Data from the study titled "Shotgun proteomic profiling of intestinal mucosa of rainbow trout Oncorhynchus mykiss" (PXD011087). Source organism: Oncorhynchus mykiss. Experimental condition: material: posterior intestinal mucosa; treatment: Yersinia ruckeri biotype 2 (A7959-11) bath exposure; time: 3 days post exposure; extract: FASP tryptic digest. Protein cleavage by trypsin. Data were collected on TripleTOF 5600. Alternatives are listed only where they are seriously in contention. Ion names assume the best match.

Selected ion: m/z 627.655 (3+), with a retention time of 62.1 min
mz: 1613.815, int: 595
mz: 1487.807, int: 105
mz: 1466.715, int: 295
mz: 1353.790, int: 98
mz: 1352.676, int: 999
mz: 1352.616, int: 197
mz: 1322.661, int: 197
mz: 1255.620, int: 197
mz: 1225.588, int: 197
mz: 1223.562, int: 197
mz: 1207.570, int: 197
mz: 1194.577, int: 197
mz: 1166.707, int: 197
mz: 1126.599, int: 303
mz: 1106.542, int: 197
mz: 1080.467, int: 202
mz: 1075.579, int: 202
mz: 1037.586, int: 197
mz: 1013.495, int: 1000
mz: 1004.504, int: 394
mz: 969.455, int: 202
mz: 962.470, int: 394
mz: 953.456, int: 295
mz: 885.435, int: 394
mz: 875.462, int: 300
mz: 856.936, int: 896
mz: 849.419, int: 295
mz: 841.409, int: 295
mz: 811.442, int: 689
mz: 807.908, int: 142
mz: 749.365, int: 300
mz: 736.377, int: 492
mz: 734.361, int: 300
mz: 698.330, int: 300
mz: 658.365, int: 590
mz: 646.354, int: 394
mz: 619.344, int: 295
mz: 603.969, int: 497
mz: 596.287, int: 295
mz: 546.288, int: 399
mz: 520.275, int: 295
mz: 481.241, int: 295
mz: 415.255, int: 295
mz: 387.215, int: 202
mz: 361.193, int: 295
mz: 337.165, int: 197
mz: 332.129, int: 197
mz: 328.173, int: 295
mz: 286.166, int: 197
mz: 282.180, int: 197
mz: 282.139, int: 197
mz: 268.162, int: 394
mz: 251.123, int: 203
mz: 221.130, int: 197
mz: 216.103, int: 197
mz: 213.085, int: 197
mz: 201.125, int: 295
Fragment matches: {"y4": 520.28, "y5 +V": 619.34, "y7 +HE": 885.44, "y9 +GA": 1013.50, "y10 +L": 1126.60, "y11 +E": 1255.62, "y12 +P": 1352.68, "y13 +N": 1466.72, "y14 +F": 1613.82, "y15^2+ +V": 856.94, "y16^3+ +P": 603.97, "b3 +APV": 268.16}
ID: APVFNPELGAHEVELMK
Posterior probability: 0.99
Other contenders: none
Modified residues: none; Formula: C85H133N21O25S; Theoretical neutral mass: 1879.9502 Da; Intensity explained: 34%; Bonds covered: 11 of 16; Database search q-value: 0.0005; Neutral mass: 1879.943 Da; Residues the ladder does not order: G9-A10, H11-E12, E14-K17